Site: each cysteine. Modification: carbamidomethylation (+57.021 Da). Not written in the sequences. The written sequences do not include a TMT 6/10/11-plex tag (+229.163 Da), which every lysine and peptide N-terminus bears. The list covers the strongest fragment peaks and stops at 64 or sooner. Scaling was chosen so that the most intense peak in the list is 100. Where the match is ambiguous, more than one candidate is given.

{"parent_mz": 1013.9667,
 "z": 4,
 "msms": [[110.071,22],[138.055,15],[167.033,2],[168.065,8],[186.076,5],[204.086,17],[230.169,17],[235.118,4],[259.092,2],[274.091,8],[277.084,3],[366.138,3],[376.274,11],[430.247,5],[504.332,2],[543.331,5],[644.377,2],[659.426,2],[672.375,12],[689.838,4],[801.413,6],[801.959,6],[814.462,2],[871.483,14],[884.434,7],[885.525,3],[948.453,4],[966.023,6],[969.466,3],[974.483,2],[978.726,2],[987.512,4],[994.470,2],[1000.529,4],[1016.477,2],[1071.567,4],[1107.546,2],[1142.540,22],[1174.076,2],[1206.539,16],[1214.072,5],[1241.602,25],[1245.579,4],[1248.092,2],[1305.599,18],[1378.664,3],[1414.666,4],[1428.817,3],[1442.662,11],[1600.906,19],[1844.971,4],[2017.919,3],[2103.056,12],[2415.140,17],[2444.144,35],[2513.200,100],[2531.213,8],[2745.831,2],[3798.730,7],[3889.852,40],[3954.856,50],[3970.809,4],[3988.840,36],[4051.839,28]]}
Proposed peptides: {"AELEEM[Oxidation]EEVHPS[Phospho]DEEEEDATKAEGFYQK": 0.99}
Modifications: oxidation on M6 and phosphorylation on S12
Mass error: -0.0 ppm
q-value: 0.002
Protein: Microtubule-associated protein 1A (MAP1A, P78559)
Protein positions: 656-683
Order taken from the database: A1-E2, P11-S12, D13-E14, E17-D18, A19-T20, F25-Y26
Fragment matches: 2513.20 -> y18-H3PO4, 1241.60 -> b9-CH4SO, 110.07 -> Imm-H, 1142.54 -> b8-CH4SO, 1600.91 -> y10, 1305.60 -> b9, 230.17 -> whole tag, 1206.54 -> b8, 871.48 -> y5, 2103.06 -> y14, 672.38 -> b4, 1442.66 -> b10, 376.27 -> y1, 801.41 -> b5, 430.25 -> b2, 543.33 -> b3, 1071.57 -> y7, 1844.97 -> y12, 1000.53 -> y6, 235.12 -> int HP, 948.45 -> b6, 987.51 -> y13 2+, 1414.67 -> a10, 1428.82 -> y8, 1378.66 -> b10-CH4SO, 277.08 -> int EM[Oxidation], 1174.08 -> y16 2+, 1107.55 -> y15-H2O 2+, 814.46 -> y4, 259.09 -> int EE, 504.33 -> y2, 644.38 -> a4

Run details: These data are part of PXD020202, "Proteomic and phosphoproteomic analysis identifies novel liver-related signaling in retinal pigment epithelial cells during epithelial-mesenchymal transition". Source organism: Homo sapiens. Urea lysis, reduction/alkylation, trypsin digestion, TMT 10-plex labelling, high-pH reversed-phase fractionation (24 global, 12 Fe3+-IMAC phospho fractions), nano C18 LC on Q Exactive, data-dependent HCD top 12. Digestion enzyme: trypsin. Note that the instrument was Q Exactive. Processing: isotope clusters collapsed and converted to charge 1; other peaks left as measured.